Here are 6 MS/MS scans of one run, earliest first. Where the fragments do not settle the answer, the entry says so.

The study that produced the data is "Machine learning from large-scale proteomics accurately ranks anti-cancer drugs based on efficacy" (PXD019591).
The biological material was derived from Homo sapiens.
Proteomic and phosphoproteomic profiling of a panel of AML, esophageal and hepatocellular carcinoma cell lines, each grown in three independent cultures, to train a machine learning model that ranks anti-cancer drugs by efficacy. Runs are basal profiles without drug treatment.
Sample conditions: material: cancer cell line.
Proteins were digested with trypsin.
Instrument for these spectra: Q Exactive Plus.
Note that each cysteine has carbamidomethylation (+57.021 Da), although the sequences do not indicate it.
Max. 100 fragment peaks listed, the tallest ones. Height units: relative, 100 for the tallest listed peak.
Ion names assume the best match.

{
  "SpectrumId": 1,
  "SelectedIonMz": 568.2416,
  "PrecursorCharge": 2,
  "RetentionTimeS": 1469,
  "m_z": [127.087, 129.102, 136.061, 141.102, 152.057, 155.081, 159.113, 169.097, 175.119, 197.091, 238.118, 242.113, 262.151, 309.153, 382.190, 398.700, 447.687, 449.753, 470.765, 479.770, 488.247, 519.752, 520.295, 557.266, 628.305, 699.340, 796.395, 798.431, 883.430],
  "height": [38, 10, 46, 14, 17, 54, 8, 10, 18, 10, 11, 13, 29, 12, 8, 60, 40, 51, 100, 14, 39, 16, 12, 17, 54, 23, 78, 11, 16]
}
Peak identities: 175.12 -> y1, 262.15 -> y2, 488.25 -> y4, 447.69 -> y8^2+, 155.08 -> b2, 242.11 -> b3, 557.27 -> y5-98, 628.31 -> y6-98, 699.34 -> y7-98, 796.40 -> y8-98, 398.70 -> y8-98^2+, 883.43 -> y9-98, 127.09 -> a2, 141.10 -> internal-PA-28, 169.10 -> internal-PA
Leading candidate: GPSPAAS[Phospho]PESR - 99%
Monoisotopic mass: 1134.4707 Da
Mass error: -1.8 ppm
Bonds covered: 5 of 10
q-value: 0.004

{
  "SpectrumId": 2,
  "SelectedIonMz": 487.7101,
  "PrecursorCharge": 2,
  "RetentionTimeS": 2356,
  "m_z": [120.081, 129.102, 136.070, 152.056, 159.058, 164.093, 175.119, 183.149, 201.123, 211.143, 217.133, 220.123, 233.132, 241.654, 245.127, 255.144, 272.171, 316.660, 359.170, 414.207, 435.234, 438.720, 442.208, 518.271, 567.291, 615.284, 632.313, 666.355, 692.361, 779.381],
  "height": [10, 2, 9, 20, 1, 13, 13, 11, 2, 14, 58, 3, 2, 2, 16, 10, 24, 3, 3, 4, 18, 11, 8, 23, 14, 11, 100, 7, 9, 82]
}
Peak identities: 175.12 -> y1, 272.17 -> y2, 435.23 -> y3, 245.13 -> b2, 359.17 -> b3, 255.14 -> y2-17, 518.27 -> y4-98, 632.31 -> y5-98, 316.66 -> y5-98^2+, 779.38 -> y6-98, 442.21 -> b4-98, 217.13 -> a2, 438.72 -> precursor-98^2+, 120.08 -> immonium F
Leading candidate: PFNT[Phospho]YPR - 99%
Monoisotopic mass: 973.4059 Da
Mass error: -0.2 ppm
Bonds covered: 5 of 6
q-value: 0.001

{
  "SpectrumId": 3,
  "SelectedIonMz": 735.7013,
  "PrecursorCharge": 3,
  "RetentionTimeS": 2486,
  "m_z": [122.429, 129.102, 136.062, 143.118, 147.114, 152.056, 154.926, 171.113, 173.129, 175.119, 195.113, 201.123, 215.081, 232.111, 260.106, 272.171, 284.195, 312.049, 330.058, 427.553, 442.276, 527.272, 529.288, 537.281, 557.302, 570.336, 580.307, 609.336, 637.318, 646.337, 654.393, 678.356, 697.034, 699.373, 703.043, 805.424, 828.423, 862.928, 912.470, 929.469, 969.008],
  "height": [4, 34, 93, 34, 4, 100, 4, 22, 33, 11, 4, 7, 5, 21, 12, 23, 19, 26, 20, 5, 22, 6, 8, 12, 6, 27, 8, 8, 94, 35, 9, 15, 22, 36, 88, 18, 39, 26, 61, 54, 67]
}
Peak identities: 175.12 -> y1, 272.17 -> y2, 442.28 -> y4, 570.34 -> y5, 699.37 -> y6, 828.42 -> y7, 929.47 -> y8, 529.29 -> y9^2+, 171.11 -> b2, 284.20 -> b3, 654.39 -> b6, 805.42 -> y14-98^2+, 862.93 -> y15-98^2+, 912.47 -> y16-98^2+, 969.01 -> y17-98^2+, 143.12 -> a2, 703.04 -> precursor-98^3+
Leading candidate: GLLVDRPS[Phospho]ETKTEEQGIPR - 65%; or GLLVDRPSET[Phospho]KTEEQGIPR - 35%
Too few site-determining ions to place the modification firmly.

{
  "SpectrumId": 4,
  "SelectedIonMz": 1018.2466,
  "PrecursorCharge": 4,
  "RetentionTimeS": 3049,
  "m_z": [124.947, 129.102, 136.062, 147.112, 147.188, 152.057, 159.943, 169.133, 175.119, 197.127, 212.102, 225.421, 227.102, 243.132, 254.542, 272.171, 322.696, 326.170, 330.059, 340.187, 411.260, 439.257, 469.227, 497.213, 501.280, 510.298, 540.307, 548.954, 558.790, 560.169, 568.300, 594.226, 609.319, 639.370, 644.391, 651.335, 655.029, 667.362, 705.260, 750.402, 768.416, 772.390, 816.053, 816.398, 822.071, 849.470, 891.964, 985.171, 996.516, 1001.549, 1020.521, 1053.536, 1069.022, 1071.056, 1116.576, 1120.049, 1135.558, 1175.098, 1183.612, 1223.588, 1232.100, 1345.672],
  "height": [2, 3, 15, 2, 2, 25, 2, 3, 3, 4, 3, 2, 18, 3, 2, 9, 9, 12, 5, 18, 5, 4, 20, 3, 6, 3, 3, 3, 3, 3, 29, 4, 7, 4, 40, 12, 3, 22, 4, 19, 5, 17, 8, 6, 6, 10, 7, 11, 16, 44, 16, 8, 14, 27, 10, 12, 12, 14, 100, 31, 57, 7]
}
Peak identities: 175.12 -> y1, 272.17 -> y2, 644.39 -> y5, 322.70 -> y5^2+, 1001.55 -> y9, 501.28 -> y9^2+, 1116.58 -> y10, 558.79 -> y10^2+, 609.32 -> y11^2+, 1345.67 -> y12, 772.39 -> y14^2+, 548.95 -> y15^3+, 1120.05 -> y20^2+, 822.07 -> y22^3+, 197.13 -> b2, 326.17 -> b3, 439.26 -> b4, 568.30 -> b5, 667.36 -> b6, 768.42 -> b7, 996.52 -> b9, 1053.54 -> b10, 891.96 -> y16-18^2+, 1020.52 -> y19-98^2+, 1071.06 -> y20-98^2+, 1183.61 -> y22-98^2+, 1223.59 -> y22-18^2+, 750.40 -> b7-18, 849.47 -> b8-18, 169.13 -> a2, 411.26 -> a4, 639.37 -> a6, 212.10 -> internal-PN, 227.10 -> internal-PE, 243.13 -> internal-EI, 340.19 -> internal-PEI, 469.23 -> internal-PEIE
Leading candidate: VPEIEVTVEGPNNNNPQTS[Phospho]AVRTPTQTN[Deamidated]GSNVPFKPR - 90%
Monoisotopic mass: 4068.9542 Da
Mass error: +0.8 ppm
Bonds covered: 19 of 36

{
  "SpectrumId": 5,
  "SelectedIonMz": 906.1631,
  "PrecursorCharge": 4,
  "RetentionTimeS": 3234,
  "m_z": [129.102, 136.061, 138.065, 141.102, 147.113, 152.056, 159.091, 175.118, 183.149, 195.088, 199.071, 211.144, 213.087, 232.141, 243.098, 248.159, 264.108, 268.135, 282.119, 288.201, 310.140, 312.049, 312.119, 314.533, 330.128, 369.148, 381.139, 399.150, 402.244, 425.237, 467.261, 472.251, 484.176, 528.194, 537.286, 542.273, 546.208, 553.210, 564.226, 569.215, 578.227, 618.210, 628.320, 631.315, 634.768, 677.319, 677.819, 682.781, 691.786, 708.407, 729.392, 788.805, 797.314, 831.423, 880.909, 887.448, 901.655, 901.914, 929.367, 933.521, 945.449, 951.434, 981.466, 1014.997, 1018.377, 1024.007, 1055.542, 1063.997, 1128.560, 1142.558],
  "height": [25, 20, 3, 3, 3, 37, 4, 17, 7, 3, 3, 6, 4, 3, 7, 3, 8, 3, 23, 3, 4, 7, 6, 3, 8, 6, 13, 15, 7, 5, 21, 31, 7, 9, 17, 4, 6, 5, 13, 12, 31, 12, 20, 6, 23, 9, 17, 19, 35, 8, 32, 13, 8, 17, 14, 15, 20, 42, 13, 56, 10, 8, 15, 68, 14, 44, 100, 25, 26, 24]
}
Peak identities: 175.12 -> y1, 232.14 -> y2, 402.24 -> y4, 729.39 -> y7, 887.45 -> y9, 1055.54 -> y11, 1142.56 -> y12, 1024.01 -> y20^2+, 282.12 -> b3, 369.15 -> b4, 484.18 -> b5, 618.21 -> b12^2+, 631.32 -> y13-18^2+, 1015.00 -> y20-18^2+, 1128.56 -> y22-18^2+, 264.11 -> b3-18, 569.22 -> b12-98^2+, 682.78 -> b14-98^2+, 951.43 -> b19-98^2+, 901.66 -> precursor-18^4+, 901.91 -> precursor-17^4+, 183.15 -> internal-LP-28, 195.09 -> internal-GH, 211.14 -> internal-LP, 213.09 -> internal-PD, 425.24 -> internal-PDLV
Leading candidate: SGHSDS[Phospho]N[Deamidated]GFAGHINLPDLVQQSHSPAGTPTEGLGR - 90%
Monoisotopic mass: 3620.6281 Da
Mass error: -1.3 ppm
Bonds covered: 12 of 34

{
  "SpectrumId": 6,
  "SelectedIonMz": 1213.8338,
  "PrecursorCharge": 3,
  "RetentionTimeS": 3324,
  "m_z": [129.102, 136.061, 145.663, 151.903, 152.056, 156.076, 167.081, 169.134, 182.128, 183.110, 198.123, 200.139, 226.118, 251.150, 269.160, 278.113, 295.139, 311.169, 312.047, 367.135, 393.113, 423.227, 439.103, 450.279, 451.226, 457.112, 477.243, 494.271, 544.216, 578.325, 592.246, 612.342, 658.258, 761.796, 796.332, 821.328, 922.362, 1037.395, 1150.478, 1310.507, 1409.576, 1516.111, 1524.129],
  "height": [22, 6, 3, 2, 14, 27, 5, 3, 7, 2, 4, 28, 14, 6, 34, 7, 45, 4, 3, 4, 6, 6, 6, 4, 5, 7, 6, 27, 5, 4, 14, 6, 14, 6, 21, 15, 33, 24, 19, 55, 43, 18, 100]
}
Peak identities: 156.08 -> y1, 269.16 -> y2, 544.22 -> y4, 658.26 -> y5, 821.33 -> y6, 922.36 -> y7, 1037.40 -> y8, 1150.48 -> y9, 1310.51 -> y10, 1409.58 -> y11, 200.14 -> b2, 367.14 -> b3, 592.25 -> b5, 251.15 -> y2-18, 1516.11 -> y25-17^2+, 182.13 -> b2-18, 183.11 -> b2-17, 494.27 -> b5-98, 198.12 -> internal-PQ-28, 226.12 -> internal-PQ, 278.11 -> internal-YN, 393.11 -> internal-S[Phospho]PQ
Leading candidate: AKS[Phospho]PQPPVEEEDEHFDDTVVCLDTYNCDLH - 90%
Monoisotopic mass: 3638.4855 Da
Mass error: -1.6 ppm
Bonds covered: 13 of 29